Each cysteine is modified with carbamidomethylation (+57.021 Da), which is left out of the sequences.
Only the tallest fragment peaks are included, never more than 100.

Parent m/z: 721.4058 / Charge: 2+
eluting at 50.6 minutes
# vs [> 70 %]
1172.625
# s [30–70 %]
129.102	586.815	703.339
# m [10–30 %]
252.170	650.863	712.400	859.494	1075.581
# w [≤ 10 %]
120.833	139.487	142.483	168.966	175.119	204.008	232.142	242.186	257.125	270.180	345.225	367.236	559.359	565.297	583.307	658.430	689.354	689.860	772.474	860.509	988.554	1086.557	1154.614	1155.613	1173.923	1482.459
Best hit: [Formyl]-IKPSESNVTILGR [probable, 85%]
Modified residues: formylation on the N-terminus; Theoretical neutral mass: 1440.7936 Da; Mass error: +2.4 ppm; Precursor neutral mass: 1440.797 Da; Order not shown by the fragments: T9-I10
Explained peaks: 175.119 y1 | 232.142 y2 | 345.225 y3 | 559.359 y5 | 658.430 y6 | 772.474 y7 | 859.494 y8 | 988.554 y9 | 1075.581 y10 | 1172.625 y11 | 586.815 y11++ | 650.863 y12++ | 270.180 b2 | 367.236 b3 | 583.307 b5 | 1154.614 y11-H2O | 1155.613 y11-NH3 | 252.170 b2-H2O | 565.297 b5-H2O | 242.186 a2 | 712.400 p-H2O++

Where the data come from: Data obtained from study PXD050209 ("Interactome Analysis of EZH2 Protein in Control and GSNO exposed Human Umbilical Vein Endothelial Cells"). Species: Homo sapiens. Conditions of this sample: strain: HUVEC; material: endothelial cell lysate; extract: EZH2 immunoprecipitate; treatment: GSNO; dose: 100 µM. The protein sample was treated with trypsin for digestion. For these measurements the instrument was Orbitrap Exploris 240 and fragmentation was done by HCD.